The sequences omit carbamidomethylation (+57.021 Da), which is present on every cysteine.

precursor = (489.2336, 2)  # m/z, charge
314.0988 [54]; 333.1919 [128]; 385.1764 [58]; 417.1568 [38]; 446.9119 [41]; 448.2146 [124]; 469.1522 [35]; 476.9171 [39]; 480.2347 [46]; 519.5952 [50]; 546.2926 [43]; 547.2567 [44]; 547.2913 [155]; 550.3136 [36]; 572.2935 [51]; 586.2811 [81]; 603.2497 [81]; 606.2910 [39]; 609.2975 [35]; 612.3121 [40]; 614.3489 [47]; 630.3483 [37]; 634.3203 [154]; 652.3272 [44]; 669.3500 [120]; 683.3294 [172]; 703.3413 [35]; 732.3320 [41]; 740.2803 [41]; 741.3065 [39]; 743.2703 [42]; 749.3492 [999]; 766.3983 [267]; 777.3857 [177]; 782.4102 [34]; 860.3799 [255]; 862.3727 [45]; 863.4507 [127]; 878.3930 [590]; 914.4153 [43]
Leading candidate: VEDSVDWK, 0.99
Chemical formula: C43H64N10O16 | Precursor error: +2.5 ppm | Share of listed intensity explained: 55% | Cleavages seen: 6 of 7 | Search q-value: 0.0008 | Source protein: Cytokine receptor-like factor 1 (CRLF1, O75462) | Position in protein: 278-285 | Neutral mass: 976.453 Da | Residues whose order the peaks leave open: W7-K8
Marked peaks: [(333.19, "y2"), (448.21, "y3"), (480.23, "parent-H2O++"), (547.29, "y4"), (634.32, "y5"), (732.33, "y6-NH3"), (749.35, "y6"), (860.38, "y7-H2O"), (878.39, "y7")]

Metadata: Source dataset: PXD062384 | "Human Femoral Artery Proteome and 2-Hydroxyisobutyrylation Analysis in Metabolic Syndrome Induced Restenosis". Source species: Homo sapiens. The protein sample was treated with trypsin for digestion. Instrument for these spectra: timsTOF Pro. Fragment peaks have been charge-reduced to 1+ wherever their charge could be determined.